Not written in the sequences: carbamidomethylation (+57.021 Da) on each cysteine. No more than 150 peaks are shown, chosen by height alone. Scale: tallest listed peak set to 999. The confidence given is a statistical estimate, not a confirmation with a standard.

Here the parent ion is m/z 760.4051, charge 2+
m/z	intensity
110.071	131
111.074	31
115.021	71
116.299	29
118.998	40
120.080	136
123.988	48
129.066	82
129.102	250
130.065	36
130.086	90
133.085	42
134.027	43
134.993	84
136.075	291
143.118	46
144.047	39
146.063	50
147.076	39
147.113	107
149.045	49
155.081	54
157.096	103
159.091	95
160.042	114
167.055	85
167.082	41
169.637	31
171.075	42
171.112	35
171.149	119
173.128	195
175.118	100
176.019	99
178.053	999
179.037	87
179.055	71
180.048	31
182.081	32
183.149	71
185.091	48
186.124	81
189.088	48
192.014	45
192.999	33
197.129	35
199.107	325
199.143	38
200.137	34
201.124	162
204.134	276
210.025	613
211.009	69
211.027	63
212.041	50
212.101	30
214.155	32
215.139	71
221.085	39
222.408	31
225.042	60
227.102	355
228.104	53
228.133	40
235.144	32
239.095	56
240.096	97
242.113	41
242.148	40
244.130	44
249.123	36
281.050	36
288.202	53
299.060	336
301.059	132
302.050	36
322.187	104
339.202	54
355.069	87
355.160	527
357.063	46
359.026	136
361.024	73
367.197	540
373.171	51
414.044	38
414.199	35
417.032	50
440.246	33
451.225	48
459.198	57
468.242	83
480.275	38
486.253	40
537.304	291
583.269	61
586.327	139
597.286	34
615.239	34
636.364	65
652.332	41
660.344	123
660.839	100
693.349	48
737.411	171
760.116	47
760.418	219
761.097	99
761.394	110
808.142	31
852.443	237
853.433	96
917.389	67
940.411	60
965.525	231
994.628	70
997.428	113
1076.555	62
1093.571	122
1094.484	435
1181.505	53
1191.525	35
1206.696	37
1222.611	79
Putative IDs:
1. ISPEQIDTVGIYGK (0.99)
Modified residues: none
Monoisotopic mass: 1518.7930 Da
Mass error: +1.8 ppm
Taxon: Mus musculus
Precursor neutral mass: 1518.796 Da
Order not shown by the fragments: I1-S2
Marked peaks: 129.102 -> y1-H2O; 130.086 -> y1-NH3; 136.075 -> imm. Y; 147.113 -> y1; 173.128 -> a2; 186.124 -> y2-H2O; 201.124 -> b2; 204.134 -> y2; 355.160 -> int PEQ; 367.197 -> y3; 373.171 -> int DTVG; 468.242 -> int PEQI; 480.275 -> y4; 537.304 -> y5; 583.269 -> int PEQID; 636.364 -> y6; 660.344 -> y12++; 737.411 -> y7; 852.443 -> y8; 965.525 -> y9; 1076.555 -> y10-NH3; 1093.571 -> y10; 1222.611 -> y11

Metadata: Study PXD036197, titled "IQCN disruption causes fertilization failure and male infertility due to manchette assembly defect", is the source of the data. The sample was sourced from Mus musculus. The study examines how loss of the IQ-motif protein IQCN causes sperm head defects and fertilization failure. Calmodulin was immunoprecipitated from testes of wild-type and Iqcn knockout mice (two per group) and co-precipitated proteins were quantified label-free by LC-MS to find calmodulin-binding proteins altered by IQCN loss. Recorded for this sample: strain: C57BL/6J; material: testis; time: 8 weeks of age; extract: calmodulin immunoprecipitation eluate. Proteolysis: trypsin. For these measurements the instrument was Q Exactive HF. Fragments with a clear isotope pattern were recalculated as singly charged ions.